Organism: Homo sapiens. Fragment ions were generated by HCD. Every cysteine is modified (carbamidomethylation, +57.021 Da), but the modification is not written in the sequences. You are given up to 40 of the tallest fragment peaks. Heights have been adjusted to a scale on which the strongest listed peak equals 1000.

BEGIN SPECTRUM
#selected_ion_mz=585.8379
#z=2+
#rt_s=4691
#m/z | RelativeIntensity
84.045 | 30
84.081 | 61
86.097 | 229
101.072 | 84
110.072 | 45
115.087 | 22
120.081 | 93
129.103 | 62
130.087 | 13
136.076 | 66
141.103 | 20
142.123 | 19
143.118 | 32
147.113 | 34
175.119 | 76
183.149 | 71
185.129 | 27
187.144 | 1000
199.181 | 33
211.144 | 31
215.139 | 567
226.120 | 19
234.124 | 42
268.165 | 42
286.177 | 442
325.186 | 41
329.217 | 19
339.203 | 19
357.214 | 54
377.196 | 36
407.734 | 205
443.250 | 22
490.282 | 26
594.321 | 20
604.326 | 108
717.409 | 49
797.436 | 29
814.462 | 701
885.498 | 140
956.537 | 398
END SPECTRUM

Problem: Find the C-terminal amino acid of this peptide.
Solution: Arginine, R.

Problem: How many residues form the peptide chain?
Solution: The peptide is 11 residues long.

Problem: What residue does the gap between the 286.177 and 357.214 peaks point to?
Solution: The interval measures 71.037 and matches alanine (A), residue mass 71.037.

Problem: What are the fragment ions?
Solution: y1 (175.119); y3 (377.196); y4 (490.282); y5 (604.326); y6 (717.409); y7 (814.462); y7++ (407.734); y8 (885.498); y8++ (443.250); y9 (956.537); b2 (215.139); b3 (286.177); b4 (357.214); y7-NH3 (797.436); b3-H2O (268.165); b4-H2O (339.203); a2 (187.144); a4 (329.217); int PL-CO (183.149); int LA (185.129); int PL (211.144); int PLN (325.186); immonium L/I (86.097)

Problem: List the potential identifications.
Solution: TLAAPLNIAMR
Probability correct: 99%
Runners-up: nothing close

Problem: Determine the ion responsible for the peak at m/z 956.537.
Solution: The peak at m/z 956.537 comes from y9, that is, the last 9 residues (AAPLNIAMR), charge 1+.

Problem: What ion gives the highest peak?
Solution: The identity of the m/z 187.144 peak is a2: the first 2 residues (TL), charge 1+, minus CO.

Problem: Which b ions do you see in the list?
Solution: b2, b3 and b4.

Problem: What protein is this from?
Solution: Vascular endothelial zinc finger 1 (VEZF1, Q14119), residues 493 to 503.